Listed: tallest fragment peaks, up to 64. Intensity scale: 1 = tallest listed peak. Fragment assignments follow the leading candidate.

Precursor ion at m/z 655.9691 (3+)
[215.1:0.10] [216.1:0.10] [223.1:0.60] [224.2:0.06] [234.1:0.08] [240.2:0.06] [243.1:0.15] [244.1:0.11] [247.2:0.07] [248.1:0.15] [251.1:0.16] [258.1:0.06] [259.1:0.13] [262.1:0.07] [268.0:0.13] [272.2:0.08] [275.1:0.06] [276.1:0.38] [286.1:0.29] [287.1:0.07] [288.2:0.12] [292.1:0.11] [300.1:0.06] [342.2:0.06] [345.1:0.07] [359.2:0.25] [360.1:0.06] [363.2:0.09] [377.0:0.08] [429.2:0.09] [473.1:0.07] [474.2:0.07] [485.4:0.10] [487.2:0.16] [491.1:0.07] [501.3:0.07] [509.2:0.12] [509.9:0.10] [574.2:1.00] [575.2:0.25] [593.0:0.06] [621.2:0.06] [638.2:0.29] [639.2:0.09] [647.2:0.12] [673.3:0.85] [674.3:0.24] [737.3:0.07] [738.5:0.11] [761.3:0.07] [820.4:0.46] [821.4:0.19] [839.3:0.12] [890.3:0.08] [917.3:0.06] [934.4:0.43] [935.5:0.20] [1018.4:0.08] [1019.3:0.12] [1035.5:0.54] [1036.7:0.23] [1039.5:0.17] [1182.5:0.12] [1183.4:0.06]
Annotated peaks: 485.4 y4 | 243.1 y4^2 | 761.3 y6 | 890.3 y7 | 1019.3 y8 | 1182.5 y9 | 737.3 y11^2 | 251.1 b2 | 501.3 y8-H2O^2 | 223.1 a2 | 1183.4 y9 13C
Best match: SYLEYQYEEYLNSHK (0.99)
Modified residues: none
Chemical formula: C90H124N20O30
Taxon: Bacillus subtilis
Order taken from the database: S1-Y2, L3-E4, Y5-Q6, Y10-L11, N12-K15

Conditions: Organism(s): Bacillus subtilis subsp. subtilis NCIB 3610 = ATCC 6051 = DSM 10. Conditions of this sample: strain: NCIB 3610; material: pellicle biofilm cells; time: 28 h. The protein sample was treated with trypsin for digestion. Note that fragmentation was by HCD. Fragment masses are of low resolution, good to about 0.5 m/z.